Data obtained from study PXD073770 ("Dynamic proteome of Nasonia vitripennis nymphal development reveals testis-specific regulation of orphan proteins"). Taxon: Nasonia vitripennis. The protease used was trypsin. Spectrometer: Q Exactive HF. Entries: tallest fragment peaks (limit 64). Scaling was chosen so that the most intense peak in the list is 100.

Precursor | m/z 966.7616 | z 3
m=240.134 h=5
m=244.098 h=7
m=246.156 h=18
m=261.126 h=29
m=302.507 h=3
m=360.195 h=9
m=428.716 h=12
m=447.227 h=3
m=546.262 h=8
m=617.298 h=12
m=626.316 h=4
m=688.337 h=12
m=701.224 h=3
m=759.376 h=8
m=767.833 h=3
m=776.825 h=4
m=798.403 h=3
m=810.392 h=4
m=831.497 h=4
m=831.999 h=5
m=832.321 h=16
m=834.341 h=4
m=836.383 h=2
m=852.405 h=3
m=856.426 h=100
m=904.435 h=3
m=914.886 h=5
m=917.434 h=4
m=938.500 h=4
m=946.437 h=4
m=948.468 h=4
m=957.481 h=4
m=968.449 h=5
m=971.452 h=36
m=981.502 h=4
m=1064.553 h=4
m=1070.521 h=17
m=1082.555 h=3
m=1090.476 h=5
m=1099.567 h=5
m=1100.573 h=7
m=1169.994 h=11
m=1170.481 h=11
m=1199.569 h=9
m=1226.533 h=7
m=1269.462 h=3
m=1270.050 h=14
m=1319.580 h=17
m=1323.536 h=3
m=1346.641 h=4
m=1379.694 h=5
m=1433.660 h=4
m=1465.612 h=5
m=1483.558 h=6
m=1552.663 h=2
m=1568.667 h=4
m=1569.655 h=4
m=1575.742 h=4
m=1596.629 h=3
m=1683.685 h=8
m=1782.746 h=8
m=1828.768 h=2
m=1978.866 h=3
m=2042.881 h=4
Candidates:
1. LM[+15.9949]VSLC[+57.0215]C[+57.0215]ANRDESFEVDPAAAANDAR | 0.99
Precursor error: -3.9 ppm
Share of listed intensity explained: 67%
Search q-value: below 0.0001
Measured neutral mass: 2897.263 Da
Annotation:
246.156: y2
546.262: y5
617.298: y6
688.337: y7
759.376: y8
856.426: y9
428.716: y9 2+
971.452: y10
1070.521: y11
1199.569: y12
1346.641: y13
1433.660: y14
1169.994: y21 2+
1226.533: y22 2+
1270.050: y23 2+
1319.580: y24 2+
261.126: b2
360.195: b3
447.227: b4
1465.612: b12
1552.663: b13
776.825: b13 2+
1828.768: b15
914.886: b15 2+
1978.866: b17-CH4SO
240.134: internal PAA